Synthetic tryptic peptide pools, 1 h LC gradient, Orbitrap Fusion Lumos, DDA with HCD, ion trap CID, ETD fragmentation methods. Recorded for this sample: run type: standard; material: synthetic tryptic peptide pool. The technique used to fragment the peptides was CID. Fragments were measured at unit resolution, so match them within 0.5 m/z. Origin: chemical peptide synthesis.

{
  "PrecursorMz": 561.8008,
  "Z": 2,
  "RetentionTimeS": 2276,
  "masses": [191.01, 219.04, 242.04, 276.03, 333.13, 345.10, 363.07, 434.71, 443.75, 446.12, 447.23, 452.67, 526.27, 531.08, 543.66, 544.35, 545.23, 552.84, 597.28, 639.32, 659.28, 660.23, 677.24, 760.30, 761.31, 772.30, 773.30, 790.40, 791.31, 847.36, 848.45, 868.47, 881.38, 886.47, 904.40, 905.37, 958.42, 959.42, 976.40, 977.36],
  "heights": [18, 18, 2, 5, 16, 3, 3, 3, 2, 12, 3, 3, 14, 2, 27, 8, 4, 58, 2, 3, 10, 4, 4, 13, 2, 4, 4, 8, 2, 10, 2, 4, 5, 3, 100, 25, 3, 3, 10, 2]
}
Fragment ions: [(191.01, "a2"), (219.04, "b2"), (276.03, "b3"), (333.13, "y2"), (345.10, "b4-H2O"), (363.07, "b4"), (446.12, "y3 or b5-H2O"), (452.67, "y8^2"), (526.27, "y9^2"), (545.23, "y4"), (552.84, "parent-H2O^2"), (659.28, "y5"), (677.24, "b7"), (760.30, "y6"), (761.31, "y6 13C"), (772.30, "b8-H2O"), (773.30, "b8-NH3"), (790.40, "b8"), (791.31, "b8 13C"), (847.36, "y7"), (848.45, "y7 13C"), (886.47, "y8-H2O"), (904.40, "y8"), (905.37, "y8 13C"), (958.42, "b9-H2O"), (976.40, "b9"), (977.36, "b9 13C")]
Candidate: AFGSTNVLWK
Match confidence: 99%
Mods: none | Chemical formula: C53H79N13O14 | Calculated mass: 1121.5869 Da | Matched intensity: 84% | Residues the ladder does not order: none